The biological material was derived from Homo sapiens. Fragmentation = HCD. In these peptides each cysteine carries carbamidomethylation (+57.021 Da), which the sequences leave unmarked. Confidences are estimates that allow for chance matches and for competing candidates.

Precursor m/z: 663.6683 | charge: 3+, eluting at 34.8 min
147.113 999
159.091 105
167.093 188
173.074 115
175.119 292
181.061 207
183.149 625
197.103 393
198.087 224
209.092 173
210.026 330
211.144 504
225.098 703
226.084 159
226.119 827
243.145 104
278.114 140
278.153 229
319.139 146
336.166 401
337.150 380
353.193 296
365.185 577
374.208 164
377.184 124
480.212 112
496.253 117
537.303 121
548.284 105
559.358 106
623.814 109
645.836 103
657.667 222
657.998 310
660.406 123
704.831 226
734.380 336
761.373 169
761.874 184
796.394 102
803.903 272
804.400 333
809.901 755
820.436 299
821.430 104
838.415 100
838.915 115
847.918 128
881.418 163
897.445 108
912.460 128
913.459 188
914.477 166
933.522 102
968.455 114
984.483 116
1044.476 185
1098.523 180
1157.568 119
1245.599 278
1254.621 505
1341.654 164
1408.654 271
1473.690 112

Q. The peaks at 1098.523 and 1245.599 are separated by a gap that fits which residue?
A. A residue mass of 147.068, that of phenylalanine (F), matches the observed gap of 147.076.

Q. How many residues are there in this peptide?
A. 16 amino acid residues.

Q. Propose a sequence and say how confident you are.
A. QNKPLYFADRLYDSMK [confident, 99%]

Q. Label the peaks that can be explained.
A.
* 147.113 = y1
* 183.149 = internal PL-CO
* 211.144 = internal PL
* 225.098 = b2-H2O
* 226.084 = b2-NH3
* 226.119 = b4-NH3 2+
* 243.145 = internal NK
* 278.153 = y2
* 353.193 = b3-H2O
* 365.185 = y3
* 374.208 = internal PLY
* 480.212 = y4
* 548.284 = internal DRLY
* 657.667 = precursor-H2O 3+
* 657.998 = precursor-NH3 3+
* 704.831 = y11 2+
* 761.373 = y12 2+
* 761.874 = y12 2+ M+1
* 803.903 = b13-H2O 2+
* 804.400 = b13-NH3 2+
* 809.901 = y13 2+
* 847.918 = b14-NH3 2+
* 912.460 = y7
* 1098.523 = y9
* 1245.599 = y10
* 1408.654 = y11

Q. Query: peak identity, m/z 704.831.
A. Ion: y11 2+. m/z: 704.831. Corresponds to the last 11 residues (YFADRLYDSMK), charge 2+.

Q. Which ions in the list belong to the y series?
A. y1, y2, y3, y4, y7, y9, y10, y11, y12 and y13.

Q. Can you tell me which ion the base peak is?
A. The annotation at m/z 147.113 is y1, which stands for the last residue (K), charge 1+.

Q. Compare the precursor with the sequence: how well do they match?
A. The theoretical m/z is 663.6681, which gives an error of +0.2 ppm.